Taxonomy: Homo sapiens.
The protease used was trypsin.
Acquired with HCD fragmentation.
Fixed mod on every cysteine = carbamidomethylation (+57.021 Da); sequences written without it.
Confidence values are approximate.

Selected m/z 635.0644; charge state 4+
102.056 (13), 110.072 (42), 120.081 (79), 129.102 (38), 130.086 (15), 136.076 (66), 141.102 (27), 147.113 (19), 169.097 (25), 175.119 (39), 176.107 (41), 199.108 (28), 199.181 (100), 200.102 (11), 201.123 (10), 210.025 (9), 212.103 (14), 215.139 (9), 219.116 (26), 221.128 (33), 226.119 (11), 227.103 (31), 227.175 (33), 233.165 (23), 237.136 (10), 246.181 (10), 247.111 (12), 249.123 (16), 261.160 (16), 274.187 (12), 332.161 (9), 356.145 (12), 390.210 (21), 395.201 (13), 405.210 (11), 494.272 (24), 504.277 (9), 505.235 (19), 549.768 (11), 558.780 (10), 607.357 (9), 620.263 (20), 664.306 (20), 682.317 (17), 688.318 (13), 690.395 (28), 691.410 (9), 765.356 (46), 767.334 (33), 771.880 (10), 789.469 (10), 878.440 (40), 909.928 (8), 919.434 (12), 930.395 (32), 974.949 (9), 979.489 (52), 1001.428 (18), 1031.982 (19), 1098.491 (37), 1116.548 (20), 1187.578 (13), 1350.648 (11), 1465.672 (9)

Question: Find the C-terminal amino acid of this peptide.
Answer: The residue is arginine (R).

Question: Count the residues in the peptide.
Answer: Residues: 21.

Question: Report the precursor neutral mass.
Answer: Subtract 1.00728 from the m/z and multiply the result by 4: 2536.228 Da.

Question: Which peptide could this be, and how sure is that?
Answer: ILFTPEENKDYAHTLTCVTER 0.99

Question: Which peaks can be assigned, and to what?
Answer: y(1) at 175.119, y(3) at 405.210, y(4) at 504.277, y(5) at 664.306, y(6) at 765.356, y(7) at 878.440, y(8) at 979.489, y(9) at 1116.548, y(9)(2+) at 558.780, y(12) at 1465.672, y(17)(2+) at 1031.982, y(17)(3+) at 688.318, b(2) at 227.175, b(11) at 1350.648, y(9)-H2O(2+) at 549.768, y(15)-H2O(2+) at 909.928, y(16)-NH3(2+) at 974.949, a(2) at 199.181, int(TP) at 199.108, int(VT) at 201.123, int(TL) at 215.139, int(FT-CO) at 221.128, int(PE) at 227.103, int(LF-CO) at 233.165, int(FT) at 249.123, int(LF) at 261.160, int(PEE) at 356.145, immonium E at 102.056, immonium H at 110.072, immonium F at 120.081, immonium Y at 136.076